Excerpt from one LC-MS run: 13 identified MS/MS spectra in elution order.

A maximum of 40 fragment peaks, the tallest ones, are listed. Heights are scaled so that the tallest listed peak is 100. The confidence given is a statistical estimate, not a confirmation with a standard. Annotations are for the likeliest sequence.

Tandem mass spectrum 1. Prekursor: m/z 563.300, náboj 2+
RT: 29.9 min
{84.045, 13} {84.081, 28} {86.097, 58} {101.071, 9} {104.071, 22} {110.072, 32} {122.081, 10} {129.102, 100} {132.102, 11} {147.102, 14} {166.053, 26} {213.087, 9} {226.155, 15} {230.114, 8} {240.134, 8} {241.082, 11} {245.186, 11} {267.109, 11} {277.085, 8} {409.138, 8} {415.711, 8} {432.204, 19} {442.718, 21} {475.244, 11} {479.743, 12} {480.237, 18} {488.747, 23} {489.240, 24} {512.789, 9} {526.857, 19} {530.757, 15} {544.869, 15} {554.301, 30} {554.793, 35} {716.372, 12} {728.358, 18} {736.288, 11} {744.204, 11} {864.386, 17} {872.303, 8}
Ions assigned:
y1 132.10
y2 245.19
b2-NH3 241.08
b6-NH3 736.29
b7-NH3 864.39
b7-H2O^2+ 432.20
b8-H2O^2+ 488.75
b8-NH3^2+ 489.24
a1 101.07
a2 230.11
prec-H2O^2+ 554.30
prec-NH3^2+ 554.79
immonium E-H2O 84.05
immonium K-NH3 84.08
immonium L/I 86.10
immonium H 110.07
Peptide: QETQHEKIL - 90%

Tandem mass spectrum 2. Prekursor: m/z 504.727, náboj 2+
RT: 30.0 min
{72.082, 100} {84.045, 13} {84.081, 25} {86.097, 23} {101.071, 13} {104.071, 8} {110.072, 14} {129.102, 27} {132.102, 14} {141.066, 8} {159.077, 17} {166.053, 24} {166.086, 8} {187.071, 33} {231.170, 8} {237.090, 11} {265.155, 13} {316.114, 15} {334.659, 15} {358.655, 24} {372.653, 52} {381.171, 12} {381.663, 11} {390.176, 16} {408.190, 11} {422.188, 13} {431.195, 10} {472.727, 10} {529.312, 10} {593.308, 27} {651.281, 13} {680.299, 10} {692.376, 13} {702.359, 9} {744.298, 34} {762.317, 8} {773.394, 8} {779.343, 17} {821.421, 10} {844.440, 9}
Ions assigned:
y1 166.09
y2 265.16
b6 744.30
b6^2+ 372.65
b7^2+ 422.19
b6-CH4SO 680.30
prec-CH4SO^2+ 472.73
immonium V 72.08
immonium E-H2O 84.05
immonium K-NH3 84.08
immonium H 110.07
Peptide: KDM(+15.99)ESHVF - 90%
Likely co-fragmented peptide: GEEVAM(+15.99)RTV/2 at m/z 504.25, with b2 187.07, b3 316.11, y5 593.31, y6 692.38, y7 821.42

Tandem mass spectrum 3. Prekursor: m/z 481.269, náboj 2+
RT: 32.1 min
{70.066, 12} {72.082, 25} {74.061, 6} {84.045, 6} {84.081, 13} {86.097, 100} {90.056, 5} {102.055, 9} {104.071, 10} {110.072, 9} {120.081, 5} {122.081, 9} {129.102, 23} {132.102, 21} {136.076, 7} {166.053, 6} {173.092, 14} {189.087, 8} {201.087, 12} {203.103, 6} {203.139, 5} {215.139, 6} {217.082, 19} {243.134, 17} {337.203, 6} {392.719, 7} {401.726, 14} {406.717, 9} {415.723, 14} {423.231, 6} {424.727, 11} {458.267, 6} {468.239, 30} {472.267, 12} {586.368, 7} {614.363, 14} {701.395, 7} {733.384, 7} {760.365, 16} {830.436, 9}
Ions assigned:
y1 132.10
b2 217.08
b5 614.36
b6 701.40
b7 830.44
b7^2+ 415.72
y2-H2O 243.13
b7-H2O^2+ 406.72
a2 189.09
a5 586.37
prec-H2O^2+ 472.27
immonium E-H2O 84.05
immonium K-NH3 84.08
immonium L/I 86.10
immonium E 102.06
Peptide: SELKRSEL - 95%

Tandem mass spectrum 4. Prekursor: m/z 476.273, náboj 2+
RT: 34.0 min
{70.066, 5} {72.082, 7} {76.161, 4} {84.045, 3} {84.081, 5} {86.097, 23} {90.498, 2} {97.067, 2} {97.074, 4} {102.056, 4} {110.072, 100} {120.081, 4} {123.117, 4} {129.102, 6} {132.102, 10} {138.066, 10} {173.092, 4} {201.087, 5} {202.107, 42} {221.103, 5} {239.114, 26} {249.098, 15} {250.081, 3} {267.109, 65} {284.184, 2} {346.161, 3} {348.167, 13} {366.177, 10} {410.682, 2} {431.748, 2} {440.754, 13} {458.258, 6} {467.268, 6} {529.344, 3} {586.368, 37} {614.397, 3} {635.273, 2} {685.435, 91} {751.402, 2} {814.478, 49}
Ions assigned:
y5 529.34
y6 586.37
y7 685.44
y8 814.48
b2 267.11
b3 366.18
b8^2+ 431.75
b2-H2O 249.10
b3-H2O 348.17
a2 239.11
prec-H2O^2+ 467.27
immonium V 72.08
immonium E-H2O 84.05
immonium L/I 86.10
immonium E 102.06
immonium H 110.07
Peptide: HEVGALVRA - 99%

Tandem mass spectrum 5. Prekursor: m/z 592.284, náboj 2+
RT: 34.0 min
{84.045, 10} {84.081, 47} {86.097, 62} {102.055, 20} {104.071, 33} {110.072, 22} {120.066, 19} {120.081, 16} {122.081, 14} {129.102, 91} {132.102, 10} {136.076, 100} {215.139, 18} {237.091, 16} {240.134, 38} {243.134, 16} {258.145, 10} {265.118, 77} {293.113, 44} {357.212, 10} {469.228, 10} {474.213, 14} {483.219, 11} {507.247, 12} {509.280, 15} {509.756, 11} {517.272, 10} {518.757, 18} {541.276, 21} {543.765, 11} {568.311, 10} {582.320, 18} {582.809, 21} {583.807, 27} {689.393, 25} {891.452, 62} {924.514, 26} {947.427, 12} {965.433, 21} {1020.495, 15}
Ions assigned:
y1 120.07
y6 689.39
y8 891.45
y9 1020.50
b2 293.11
b8 965.43
b8^2+ 483.22
y1-H2O 102.06
b8-H2O 947.43
b8-H2O^2+ 474.21
a2 265.12
immonium E-H2O 84.05
immonium Y 136.08
Peptide: YESDVRNTVT - 99%

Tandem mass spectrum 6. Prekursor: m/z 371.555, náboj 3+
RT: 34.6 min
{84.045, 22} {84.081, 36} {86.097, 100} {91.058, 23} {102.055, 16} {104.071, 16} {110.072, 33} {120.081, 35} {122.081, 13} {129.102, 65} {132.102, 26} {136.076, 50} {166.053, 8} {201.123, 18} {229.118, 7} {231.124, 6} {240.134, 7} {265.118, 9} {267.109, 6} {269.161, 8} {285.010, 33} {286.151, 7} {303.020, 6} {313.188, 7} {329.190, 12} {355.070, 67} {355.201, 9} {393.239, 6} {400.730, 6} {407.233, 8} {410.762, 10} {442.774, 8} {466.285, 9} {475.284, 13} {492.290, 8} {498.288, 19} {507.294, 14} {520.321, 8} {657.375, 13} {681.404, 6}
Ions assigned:
y1 166.05
y3 407.23
y4 520.32
y5 657.38
y5^2+ 329.19
y6^2+ 393.24
y7^2+ 442.77
y8^2+ 507.29
b2 229.12
y8-H2O^2+ 498.29
a2 201.12
immonium E-H2O 84.05
immonium K-NH3 84.08
immonium L/I 86.10
immonium E 102.06
immonium H 110.07
Peptide: VEVKHIKIM(+15.99) - 99%

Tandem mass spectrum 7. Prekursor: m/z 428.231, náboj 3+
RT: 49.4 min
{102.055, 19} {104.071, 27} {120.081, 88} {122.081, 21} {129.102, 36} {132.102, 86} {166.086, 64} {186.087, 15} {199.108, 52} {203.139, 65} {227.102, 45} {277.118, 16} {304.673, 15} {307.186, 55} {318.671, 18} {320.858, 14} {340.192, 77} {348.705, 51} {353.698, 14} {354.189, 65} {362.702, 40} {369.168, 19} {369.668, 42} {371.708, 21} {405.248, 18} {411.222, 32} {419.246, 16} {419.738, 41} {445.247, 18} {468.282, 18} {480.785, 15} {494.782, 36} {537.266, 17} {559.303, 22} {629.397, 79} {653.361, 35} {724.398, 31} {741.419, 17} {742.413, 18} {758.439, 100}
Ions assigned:
y1 166.09
b6 742.41
b7^2+ 445.25
b8^2+ 494.78
b9^2+ 559.30
y2-H2O 277.12
immonium E 102.06
immonium F 120.08
Peptide: REKKEAFVEF - 90%

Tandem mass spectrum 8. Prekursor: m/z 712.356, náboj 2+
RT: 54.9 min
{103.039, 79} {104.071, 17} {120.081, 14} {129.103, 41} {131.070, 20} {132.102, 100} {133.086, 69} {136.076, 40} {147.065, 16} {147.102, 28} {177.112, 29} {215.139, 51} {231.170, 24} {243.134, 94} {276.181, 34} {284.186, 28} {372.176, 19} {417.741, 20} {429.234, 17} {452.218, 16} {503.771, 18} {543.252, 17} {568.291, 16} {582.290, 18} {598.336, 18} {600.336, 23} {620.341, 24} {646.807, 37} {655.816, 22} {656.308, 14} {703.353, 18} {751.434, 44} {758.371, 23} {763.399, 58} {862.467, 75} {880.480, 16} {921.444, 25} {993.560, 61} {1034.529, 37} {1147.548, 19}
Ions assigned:
y1 132.10
b4 543.25
b7 921.44
b8 1034.53
b9^2+ 582.29
b10^2+ 646.81
y2-H2O 243.13
y3-H2O 372.18
b7-H2O^2+ 452.22
prec-H2O^2+ 703.35
immonium Y 136.08
Peptide: REQESKYIEEL - 99%

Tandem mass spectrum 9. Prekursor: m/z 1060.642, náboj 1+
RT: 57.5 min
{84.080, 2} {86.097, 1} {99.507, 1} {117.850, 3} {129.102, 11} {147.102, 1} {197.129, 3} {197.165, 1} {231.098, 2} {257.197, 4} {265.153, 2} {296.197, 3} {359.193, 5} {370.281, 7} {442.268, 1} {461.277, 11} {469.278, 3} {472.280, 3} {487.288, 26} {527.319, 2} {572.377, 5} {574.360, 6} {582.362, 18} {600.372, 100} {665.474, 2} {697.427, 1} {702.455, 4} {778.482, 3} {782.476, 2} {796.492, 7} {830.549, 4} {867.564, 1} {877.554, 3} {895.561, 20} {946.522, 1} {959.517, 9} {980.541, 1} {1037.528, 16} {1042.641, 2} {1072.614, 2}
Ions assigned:
y2 265.15
y4 461.28
y5 574.36
y6 702.46
y7 830.55
b2 231.10
b3 359.19
b4 487.29
b5 600.37
b6 697.43
b7 796.49
b8 895.56
b4-H2O 469.28
b5-H2O 582.36
b7-H2O 778.48
b8-H2O 877.55
a5 572.38
a8 867.56
int PV 197.13
int KK 257.20
int PVV 296.20
int KKI 370.28
immonium K-NH3 84.08
immonium L/I 86.10
Peptide: TEKKIPVVF - 99%

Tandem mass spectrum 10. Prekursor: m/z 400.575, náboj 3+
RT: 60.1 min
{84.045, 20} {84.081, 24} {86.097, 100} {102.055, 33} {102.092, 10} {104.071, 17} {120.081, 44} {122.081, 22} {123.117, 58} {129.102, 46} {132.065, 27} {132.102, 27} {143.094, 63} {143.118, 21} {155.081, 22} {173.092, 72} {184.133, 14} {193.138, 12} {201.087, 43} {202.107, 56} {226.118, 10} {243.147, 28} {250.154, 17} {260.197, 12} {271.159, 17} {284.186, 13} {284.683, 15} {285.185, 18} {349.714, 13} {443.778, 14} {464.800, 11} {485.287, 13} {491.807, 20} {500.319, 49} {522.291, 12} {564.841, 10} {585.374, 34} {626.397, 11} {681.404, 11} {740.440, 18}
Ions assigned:
y1 132.10
y2 260.20
y8^2+ 464.80
y9^2+ 500.32
y10^2+ 564.84
b2 201.09
y5-NH3^2+ 285.19
y9-NH3^2+ 491.81
a2 173.09
immonium E-H2O 84.05
immonium K-NH3 84.08
immonium L/I 86.10
immonium E 102.06
Peptide: AEAVSRVLNKL - 99%

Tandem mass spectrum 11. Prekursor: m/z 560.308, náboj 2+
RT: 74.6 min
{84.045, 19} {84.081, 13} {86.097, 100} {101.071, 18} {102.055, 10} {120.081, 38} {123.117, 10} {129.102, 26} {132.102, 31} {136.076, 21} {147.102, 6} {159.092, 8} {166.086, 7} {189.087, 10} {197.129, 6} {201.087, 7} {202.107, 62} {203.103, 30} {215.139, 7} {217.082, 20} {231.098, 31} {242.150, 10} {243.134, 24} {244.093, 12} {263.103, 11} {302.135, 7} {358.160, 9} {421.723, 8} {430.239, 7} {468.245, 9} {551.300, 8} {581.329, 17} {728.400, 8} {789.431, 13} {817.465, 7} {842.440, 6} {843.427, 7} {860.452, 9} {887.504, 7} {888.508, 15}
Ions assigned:
y1 132.10
b7 860.45
y2-H2O 242.15
y2-NH3 243.13
y3-NH3 358.16
b4-NH3 468.25
b5-NH3 581.33
b6-NH3 728.40
b7-H2O 842.44
b7-NH3 843.43
b7-H2O^2+ 421.72
a1 101.07
prec-H2O^2+ 551.30
int DQ 244.09
int FD 263.10
immonium E-H2O 84.05
immonium K-NH3 84.08
immonium L/I 86.10
immonium E 102.06
immonium F 120.08
Peptide: QEKVIFDQL - 90%

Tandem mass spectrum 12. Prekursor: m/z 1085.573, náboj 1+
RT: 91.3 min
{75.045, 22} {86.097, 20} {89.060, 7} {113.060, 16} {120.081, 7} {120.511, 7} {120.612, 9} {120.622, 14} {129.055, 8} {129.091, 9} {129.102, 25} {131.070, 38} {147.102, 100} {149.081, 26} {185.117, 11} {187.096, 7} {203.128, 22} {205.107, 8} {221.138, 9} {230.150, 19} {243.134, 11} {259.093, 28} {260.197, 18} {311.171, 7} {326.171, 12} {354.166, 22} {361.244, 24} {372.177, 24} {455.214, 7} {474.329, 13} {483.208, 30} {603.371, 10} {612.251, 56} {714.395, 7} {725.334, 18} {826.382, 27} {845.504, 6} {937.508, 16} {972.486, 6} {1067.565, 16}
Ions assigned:
y2 260.20
y3 361.24
y4 474.33
y5 603.37
y7 845.50
b3 354.17
b4 483.21
b5 612.25
b6 725.33
b7 826.38
a3 326.17
a4 455.21
prec-H2O 1067.57
int EIE 372.18
immonium L/I 86.10
Peptide: (-17.03)-QEIEELTKI - 99%

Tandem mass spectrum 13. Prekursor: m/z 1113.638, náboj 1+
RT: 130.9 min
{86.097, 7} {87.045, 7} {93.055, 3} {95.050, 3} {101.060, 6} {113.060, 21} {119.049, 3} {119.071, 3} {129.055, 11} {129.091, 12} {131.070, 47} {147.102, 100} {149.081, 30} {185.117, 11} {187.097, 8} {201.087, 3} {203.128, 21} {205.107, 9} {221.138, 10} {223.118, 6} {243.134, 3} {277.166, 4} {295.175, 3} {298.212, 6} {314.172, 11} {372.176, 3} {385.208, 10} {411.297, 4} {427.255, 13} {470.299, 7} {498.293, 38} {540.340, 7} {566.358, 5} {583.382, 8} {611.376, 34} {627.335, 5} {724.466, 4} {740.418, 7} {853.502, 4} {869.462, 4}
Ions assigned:
b2 201.09
b3 314.17
b4 427.26
b5 498.29
b6 611.38
b7 724.47
b8 853.50
y2-H2O 243.13
y3-H2O 372.18
a5 470.30
a6 583.38
int LLA 298.21
int LLAI 411.30
immonium L/I 86.10
Peptide: AELLAIIEEL - 99%

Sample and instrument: Organism(s): Homo sapiens. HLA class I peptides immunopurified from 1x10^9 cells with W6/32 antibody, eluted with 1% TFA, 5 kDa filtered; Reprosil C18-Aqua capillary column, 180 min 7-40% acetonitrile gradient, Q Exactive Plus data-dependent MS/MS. There was no protease digestion in this experiment. Tandem mass spectra were obtained by HCD.